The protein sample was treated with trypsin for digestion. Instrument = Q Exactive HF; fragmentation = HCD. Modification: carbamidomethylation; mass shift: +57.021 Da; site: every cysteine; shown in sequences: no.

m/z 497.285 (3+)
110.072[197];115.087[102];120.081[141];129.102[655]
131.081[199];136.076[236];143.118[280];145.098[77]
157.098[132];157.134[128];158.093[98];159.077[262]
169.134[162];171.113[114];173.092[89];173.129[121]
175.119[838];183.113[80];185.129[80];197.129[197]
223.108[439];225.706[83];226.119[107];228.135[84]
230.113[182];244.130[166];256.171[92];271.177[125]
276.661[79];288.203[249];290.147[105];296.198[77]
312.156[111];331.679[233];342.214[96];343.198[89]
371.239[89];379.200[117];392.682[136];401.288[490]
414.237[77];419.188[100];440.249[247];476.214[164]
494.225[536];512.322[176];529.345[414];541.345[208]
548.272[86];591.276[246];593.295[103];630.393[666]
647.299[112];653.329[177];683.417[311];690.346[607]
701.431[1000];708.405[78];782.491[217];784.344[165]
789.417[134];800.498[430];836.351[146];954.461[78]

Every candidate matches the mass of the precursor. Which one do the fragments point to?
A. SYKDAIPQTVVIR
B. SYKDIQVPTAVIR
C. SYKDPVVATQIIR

Option C, SYKDPVVATQIIR. Series b and y, matched ions: 4 for A, 4 for B and 12 for C.

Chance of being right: 0.99
Ion assignments: imm(Y) = 136.076 | int. VA-CO = 143.118 | int. AT-CO = 145.098 | y1-NH3 = 158.093 | int. PV-CO = 169.134 | int. VA = 171.113 | int. AT = 173.092 | y1 = 175.119 | int. PV = 197.129 | a2 = 223.108 | int. TQ = 230.113 | int. KD = 244.130 | y2-NH3 = 271.177 | y2 = 288.203 | int. PVV = 296.198 | int. DPV = 312.156 | y6-H2O^2 = 342.214 | int. TQI = 343.198 | b3 = 379.200 | y3 = 401.288 | int. ATQI = 414.237 | int. KDPV = 440.249 | b4-H2O = 476.214 | b4 = 494.225 | y4-NH3 = 512.322 | y4 = 529.345 | b5 = 591.276 | y5 = 630.393 | y6-H2O = 683.417 | b6 = 690.346 | y6 = 701.431 | y7-H2O = 782.491 | b7 = 789.417 | y7 = 800.498